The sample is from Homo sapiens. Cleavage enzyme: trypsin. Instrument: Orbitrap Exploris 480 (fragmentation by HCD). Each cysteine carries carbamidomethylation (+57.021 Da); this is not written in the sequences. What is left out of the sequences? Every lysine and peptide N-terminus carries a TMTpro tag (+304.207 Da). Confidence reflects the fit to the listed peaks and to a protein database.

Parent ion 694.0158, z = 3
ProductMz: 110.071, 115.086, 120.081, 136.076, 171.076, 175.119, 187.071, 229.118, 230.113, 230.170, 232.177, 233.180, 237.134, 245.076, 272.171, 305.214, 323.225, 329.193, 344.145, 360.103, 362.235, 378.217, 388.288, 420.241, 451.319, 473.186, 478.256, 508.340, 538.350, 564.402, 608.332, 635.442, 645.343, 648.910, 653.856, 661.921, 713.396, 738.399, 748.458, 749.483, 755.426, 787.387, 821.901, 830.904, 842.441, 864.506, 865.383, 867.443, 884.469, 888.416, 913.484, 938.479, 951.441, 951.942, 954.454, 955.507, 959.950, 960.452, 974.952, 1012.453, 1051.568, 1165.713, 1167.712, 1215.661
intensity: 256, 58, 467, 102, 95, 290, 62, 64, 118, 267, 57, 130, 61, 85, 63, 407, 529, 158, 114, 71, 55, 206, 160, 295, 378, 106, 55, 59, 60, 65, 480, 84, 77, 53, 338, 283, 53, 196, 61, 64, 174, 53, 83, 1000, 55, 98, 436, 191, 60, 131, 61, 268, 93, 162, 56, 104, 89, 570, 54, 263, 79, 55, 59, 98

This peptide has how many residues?
It contains 18 residues.

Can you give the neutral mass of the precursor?
From (m/z − 1.00728) × 3 we get 2079.026 Da.

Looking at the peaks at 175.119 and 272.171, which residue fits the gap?
Gap: 97.052 | Match: proline (P) | Residue mass: 97.053

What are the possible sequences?
DSGEGDFLAEGGGVRGPR - 0.99

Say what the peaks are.
175.119: y1
272.171: y2
329.193: y3
755.426: y8
378.217: y8++
884.469: y9
955.507: y10
478.256: y10++
1215.661: y12
608.332: y12++
787.387: y16++
830.904: y17++
420.241: b1
865.383: b6
1012.453: b7
738.399: y8-NH3
867.443: y9-NH3
938.479: y10-NH3
1051.568: y11-NH3
821.901: y17-H2O++
187.071: int(GE)
120.081: imm(F)
305.214: cleaved tag

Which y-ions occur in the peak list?
y1, y2, y3, y8, y9, y10, y12, y16 and y17.

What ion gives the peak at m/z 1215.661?
What appears at m/z 1215.661 is y12, namely the last 12 residues (FLAEGGGVRGPR), charge 1+.

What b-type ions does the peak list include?
b1, b6 and b7.

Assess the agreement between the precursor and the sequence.
Theory gives m/z 694.0175; the error is then -2.4 ppm.